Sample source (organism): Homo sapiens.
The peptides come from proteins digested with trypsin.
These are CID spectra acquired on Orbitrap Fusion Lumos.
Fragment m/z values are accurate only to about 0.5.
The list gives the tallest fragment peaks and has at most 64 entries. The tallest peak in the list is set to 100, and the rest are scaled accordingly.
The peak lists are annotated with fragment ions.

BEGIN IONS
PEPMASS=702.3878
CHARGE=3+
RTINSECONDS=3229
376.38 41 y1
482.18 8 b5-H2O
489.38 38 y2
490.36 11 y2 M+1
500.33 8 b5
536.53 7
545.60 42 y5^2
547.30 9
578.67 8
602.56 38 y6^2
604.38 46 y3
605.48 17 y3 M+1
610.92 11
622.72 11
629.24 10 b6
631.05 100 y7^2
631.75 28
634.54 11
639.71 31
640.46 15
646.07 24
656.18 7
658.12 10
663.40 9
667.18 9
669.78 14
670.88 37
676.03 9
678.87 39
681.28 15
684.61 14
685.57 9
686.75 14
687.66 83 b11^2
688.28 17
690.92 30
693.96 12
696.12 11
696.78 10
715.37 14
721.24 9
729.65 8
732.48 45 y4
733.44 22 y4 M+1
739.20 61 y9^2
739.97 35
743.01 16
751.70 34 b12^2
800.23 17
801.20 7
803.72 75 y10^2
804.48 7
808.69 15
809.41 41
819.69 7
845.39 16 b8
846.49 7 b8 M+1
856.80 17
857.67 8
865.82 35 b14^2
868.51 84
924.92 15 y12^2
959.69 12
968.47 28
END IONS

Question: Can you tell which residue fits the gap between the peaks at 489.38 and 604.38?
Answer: The gap comes to 115.00. The residue that fits is aspartate (D), residue mass 115.03.

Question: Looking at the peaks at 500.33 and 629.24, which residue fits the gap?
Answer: It works out to 128.91, which fits glutamate (E) (residue mass 129.04).

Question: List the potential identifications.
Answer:
1. VASLEESEGNK[TMT6plex]QDLK[TMT6plex] (prob. 99%)

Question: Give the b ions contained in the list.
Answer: b5, b6, b8, b11, b12 and b14.

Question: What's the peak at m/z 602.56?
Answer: What appears at m/z 602.56 is y6^2, namely the last 6 residues (NKQDLK), charge 2+.

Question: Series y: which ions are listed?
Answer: y1, y2, y3, y4, y5, y6, y7, y9, y10 and y12.

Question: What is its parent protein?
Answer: Cytoskeleton-associated protein 4 (CKAP4, Q07065), residues 273 to 287.